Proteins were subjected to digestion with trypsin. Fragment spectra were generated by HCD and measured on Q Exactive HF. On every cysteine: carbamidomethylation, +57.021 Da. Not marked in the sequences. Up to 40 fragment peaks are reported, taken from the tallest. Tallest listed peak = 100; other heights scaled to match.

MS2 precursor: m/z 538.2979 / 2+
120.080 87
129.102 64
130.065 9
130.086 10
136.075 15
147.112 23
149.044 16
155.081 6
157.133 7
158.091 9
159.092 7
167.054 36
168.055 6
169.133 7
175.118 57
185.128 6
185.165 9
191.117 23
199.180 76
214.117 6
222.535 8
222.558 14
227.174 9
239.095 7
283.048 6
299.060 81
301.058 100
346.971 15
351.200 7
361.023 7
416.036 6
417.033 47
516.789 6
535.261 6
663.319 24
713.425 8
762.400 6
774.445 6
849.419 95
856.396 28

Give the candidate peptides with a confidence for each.
LISVQTMQR, 99%

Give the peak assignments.
158.091 -> y1-NH3, 175.118 -> y1, 199.180 -> a2, 227.174 -> b2, 535.261 -> y4, 663.319 -> y5, 849.419 -> y7

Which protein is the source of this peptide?
E3 ubiquitin-protein ligase TRIM33 (Trim33, Q99PP7), residues 585 to 593.

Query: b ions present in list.
b2.

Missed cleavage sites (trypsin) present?
No missed sites.